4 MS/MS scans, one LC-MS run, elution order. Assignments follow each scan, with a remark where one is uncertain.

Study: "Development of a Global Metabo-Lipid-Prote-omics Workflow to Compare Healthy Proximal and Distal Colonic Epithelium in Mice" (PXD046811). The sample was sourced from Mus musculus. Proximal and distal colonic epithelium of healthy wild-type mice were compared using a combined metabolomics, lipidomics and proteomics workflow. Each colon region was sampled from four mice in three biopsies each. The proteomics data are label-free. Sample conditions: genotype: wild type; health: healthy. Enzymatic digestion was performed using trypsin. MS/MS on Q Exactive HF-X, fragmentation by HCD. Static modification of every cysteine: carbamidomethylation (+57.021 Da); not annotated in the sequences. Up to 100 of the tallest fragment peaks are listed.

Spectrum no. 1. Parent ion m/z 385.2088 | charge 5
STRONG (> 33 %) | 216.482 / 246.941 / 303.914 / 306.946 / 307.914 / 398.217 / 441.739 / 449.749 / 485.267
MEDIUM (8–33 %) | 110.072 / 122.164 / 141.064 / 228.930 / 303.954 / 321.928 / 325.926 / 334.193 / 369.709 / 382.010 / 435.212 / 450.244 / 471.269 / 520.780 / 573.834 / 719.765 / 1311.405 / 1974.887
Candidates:
1. YYITIIDAPGHRDFIK	0.60
Explained peaks:
- 485.267: y8++
- 520.780: y9++
- 110.072: H immonium

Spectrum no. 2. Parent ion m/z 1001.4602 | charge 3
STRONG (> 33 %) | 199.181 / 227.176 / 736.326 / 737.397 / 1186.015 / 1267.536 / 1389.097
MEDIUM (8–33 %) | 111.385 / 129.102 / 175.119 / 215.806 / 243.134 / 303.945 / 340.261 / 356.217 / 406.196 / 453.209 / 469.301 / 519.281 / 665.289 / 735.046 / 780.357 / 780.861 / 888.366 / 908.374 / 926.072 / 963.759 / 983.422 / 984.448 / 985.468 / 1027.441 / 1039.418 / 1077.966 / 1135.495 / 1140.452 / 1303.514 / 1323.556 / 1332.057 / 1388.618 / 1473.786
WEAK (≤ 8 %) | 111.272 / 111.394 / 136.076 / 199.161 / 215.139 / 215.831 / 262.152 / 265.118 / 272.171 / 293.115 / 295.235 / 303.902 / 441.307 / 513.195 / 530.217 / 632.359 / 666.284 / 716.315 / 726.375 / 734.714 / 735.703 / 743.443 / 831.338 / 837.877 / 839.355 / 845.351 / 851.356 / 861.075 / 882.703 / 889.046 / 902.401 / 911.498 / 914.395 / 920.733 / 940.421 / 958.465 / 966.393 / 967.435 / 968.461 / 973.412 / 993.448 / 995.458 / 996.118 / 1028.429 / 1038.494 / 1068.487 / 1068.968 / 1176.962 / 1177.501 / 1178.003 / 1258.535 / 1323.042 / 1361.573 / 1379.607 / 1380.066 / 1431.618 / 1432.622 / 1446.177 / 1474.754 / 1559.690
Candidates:
1. LLLEYTDTSYEDKKYTMGDAPDYDR	0.99
Elemental formula: C132H196N30O48S | Monoisotopic mass: 3001.3539 Da | Precursor mass error: +1.6 ppm
Explained peaks:
- 227.176: b2
- 199.181: a2
- 1267.536: y21++
- 736.326: y6
- 1186.015: y20++
- 175.119: y1
- 1332.057: y22++
- 1388.618: y23++
- 340.261: b3
- 926.072: y23+++
- 243.134: int(LE)
- 469.301: b4
- 453.209: y3
- 908.374: y8
- 1135.495: y19++
- 1077.966: y18++
- 1323.556: y22-NH3++
- 1140.452: y10
- 1303.514: y11
- 356.217: int(LLE)
- 665.289: y5
- 1039.418: y9
- 1027.441: y17++
- 963.759: y24+++
- 780.861: y13++ isotope
- 780.357: y13++
- 406.196: int(LEY)
- 519.281: int(LLEY)
- 1323.042: y22-H2O++
- 441.307: a4
- 215.139: int(LE-CO)
- 1178.003: y20-NH3++ isotope
- 902.401: y15++
- 1258.535: y21-H2O++
- 136.076: Y immonium
- 716.315: y12++
- 1432.622: y12 isotope
- 851.356: y7
- 1068.968: y18-H2O++
- 837.877: y14++
- 1379.607: y23-H2O++
- 1431.618: y12
- 1380.066: y23-NH3++
- 1559.690: y13
- 265.118: int(YT)
- 1177.501: y20-NH3++
- 995.458: parent-H2O+++
- 293.115: int(EY)
- 632.359: b5

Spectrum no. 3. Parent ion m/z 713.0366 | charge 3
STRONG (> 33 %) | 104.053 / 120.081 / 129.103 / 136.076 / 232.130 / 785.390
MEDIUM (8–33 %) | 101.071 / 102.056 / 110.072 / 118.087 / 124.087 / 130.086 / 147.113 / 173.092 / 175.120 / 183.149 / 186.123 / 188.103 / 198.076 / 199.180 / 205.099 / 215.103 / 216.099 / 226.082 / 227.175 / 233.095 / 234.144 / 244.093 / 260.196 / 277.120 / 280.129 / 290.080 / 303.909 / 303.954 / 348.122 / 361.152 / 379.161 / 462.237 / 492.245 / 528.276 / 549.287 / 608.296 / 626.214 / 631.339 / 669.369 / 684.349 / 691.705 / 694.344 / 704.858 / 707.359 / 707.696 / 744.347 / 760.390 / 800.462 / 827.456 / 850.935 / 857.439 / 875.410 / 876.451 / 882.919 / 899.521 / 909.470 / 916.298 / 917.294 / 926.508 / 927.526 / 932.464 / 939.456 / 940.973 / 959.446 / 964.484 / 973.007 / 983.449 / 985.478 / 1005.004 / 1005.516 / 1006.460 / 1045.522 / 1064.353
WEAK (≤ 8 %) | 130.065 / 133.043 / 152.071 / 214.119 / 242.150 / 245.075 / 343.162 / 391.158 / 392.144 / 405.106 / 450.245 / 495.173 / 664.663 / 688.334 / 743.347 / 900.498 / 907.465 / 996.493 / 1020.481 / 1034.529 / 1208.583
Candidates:
1. KQEAAIM[+15.9949]DYNRDIAEIIK	0.85
Elemental formula: C92H153N25O31S | Monoisotopic mass: 2136.0885 Da | Precursor mass error: -0.2 ppm | Taxon: Mus musculus
Explained peaks:
- 129.103: y1-H2O
- 136.076: Y immonium
- 104.053: M immonium
- 102.056: E immonium
- 932.464: y16-NH3++
- 147.113: y1
- 940.973: y16++
- 691.705: parent-CH4SO+++
- 707.696: parent-NH3+++ isotope
- 882.919: b15++
- 101.071: Q immonium
- 260.196: y2
- 130.086: y1-NH3
- 707.359: parent-NH3+++
- 939.456: b16++
- 528.276: b5
- 1005.004: y17++
- 973.007: y17-CH4SO++
- 876.451: y15++
- 996.493: y17-NH3++

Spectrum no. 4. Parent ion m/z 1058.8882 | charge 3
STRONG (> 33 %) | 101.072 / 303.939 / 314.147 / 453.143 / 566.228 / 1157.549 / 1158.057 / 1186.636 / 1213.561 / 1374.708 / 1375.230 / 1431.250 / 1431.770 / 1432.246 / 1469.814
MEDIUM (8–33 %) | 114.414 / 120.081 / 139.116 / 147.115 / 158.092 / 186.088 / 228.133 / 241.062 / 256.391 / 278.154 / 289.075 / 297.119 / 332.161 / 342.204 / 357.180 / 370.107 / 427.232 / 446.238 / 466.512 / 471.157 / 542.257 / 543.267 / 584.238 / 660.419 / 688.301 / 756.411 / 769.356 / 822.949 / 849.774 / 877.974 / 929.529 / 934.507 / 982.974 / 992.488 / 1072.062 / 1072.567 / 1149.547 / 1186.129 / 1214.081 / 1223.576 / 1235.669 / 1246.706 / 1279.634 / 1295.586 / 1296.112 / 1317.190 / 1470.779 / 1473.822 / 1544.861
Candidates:
1. NAQLDYVDLYIIHFPMALQPGDKLFPR	0.90
Elemental formula: C149H224N36O39S | Monoisotopic mass: 3173.6372 Da | Precursor mass error: +1.7 ppm | Taxon: Mus musculus
Explained peaks:
- 314.147: b3
- 1186.636: y20++ isotope
- 1469.814: y13
- 101.072: Q immonium
- 1431.250: y24++
- 1374.708: y23++
- 929.529: y8
- 1186.129: y20++
- 1235.669: y21++
- 186.088: b2
- 660.419: y5
- 1072.567: y18++ isotope
- 1317.190: y22++
- 427.232: b4
- 120.081: F immonium
- 158.092: a2
- 297.119: b3-NH3
- 1072.062: y18++
- 688.301: b6-NH3
- 542.257: b5